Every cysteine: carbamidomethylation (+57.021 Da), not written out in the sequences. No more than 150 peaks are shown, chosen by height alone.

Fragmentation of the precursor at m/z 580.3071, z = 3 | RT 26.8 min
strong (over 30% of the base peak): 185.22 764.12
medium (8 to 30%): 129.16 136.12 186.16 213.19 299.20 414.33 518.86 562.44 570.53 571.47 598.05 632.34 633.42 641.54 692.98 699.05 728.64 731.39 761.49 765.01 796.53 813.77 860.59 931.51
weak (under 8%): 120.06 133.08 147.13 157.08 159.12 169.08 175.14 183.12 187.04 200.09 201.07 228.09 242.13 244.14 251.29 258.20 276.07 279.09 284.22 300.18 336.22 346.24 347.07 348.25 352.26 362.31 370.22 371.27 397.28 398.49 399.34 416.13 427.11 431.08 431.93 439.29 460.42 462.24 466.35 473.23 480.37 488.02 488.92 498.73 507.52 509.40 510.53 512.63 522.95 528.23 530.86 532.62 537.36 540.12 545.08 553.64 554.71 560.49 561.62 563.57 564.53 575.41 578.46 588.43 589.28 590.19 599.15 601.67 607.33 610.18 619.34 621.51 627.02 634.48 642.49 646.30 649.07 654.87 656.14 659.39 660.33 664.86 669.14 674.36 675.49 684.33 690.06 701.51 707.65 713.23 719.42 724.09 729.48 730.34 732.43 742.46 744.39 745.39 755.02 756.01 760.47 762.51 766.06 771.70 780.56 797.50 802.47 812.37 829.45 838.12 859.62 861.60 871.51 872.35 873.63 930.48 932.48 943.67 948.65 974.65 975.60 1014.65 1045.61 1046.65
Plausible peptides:
  LVAATSREDPEGVPAAR	almost certain
Modified residues: none
Calculated monoisotopic mass: 1737.9010 Da
Precursor mass error: -0.9 ppm
Cleavages seen: 8 of 16
Source protein: Uncharacterized protein (TGME49_234250, S8ETW5)
Protein positions: 19-35
Protein's organism: Toxoplasma gondii
Measured neutral mass: 1737.899 Da
Stretches of unproven order: T5-D9, P10-E11, G12-V13, P14-A16
Assignments:
175.14,y1
185.22,a2
213.19,b2
284.22,b3
299.20,y3-H2O
414.33,y4
570.53,y6
633.42,y12-H2O^2+
692.98,y13^2+
728.64,y14^2+
764.12,y15^2+
796.53,y8
797.50,y8 isotope
813.77,y16^2+

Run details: The sample was obtained from Toxoplasma gondii. Enzyme: trypsin. Instrument | Orbitrap Eclipse. MS2 resolution: low (0.5 m/z tolerance).